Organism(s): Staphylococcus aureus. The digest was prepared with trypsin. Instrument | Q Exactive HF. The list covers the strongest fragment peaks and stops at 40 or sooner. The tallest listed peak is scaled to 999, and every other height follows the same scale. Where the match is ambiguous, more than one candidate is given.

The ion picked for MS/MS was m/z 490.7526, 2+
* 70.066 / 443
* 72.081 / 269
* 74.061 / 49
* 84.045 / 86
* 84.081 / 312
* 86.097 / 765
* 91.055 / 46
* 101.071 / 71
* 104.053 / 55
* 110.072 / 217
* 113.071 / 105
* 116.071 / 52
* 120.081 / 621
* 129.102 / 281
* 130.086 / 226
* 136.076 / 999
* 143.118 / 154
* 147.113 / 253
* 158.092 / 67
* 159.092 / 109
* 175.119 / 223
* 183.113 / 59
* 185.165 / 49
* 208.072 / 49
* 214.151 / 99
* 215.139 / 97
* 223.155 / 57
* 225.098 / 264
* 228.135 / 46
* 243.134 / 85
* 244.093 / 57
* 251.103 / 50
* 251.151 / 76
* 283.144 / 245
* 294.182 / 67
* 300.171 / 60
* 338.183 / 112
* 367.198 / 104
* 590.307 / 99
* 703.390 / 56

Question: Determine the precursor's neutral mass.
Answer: 979.491 Da = 2 × (m/z − 1.00728).

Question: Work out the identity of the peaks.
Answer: 136.08 -> Imm-Y | 86.10 -> Imm-L/I | 120.08 -> Imm-F | 84.08 -> Imm-K-NH3 | 129.10 -> y1-H2O | 225.10 -> b2 | 147.11 -> y1 | 130.09 -> y1-NH3 | 110.07 -> Imm-H | 338.18 -> b3 | 159.09 -> Imm-W | 251.15 -> internal HI | 294.18 -> y2 | 300.17 -> internal IW | 223.16 -> internal HI-CO

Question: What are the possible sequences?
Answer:
1) SHIWYFK | fairly confident

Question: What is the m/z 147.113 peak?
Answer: The m/z 147.113 peak is y1, meaning the last residue (K), charge 1+.

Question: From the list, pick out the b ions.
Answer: b2 and b3.

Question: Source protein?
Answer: DNA-directed RNA polymerase subunit beta' (rpoC, P0C1T4), residues 102 to 108; the same sequence is also encoded elsewhere (other genes: 2).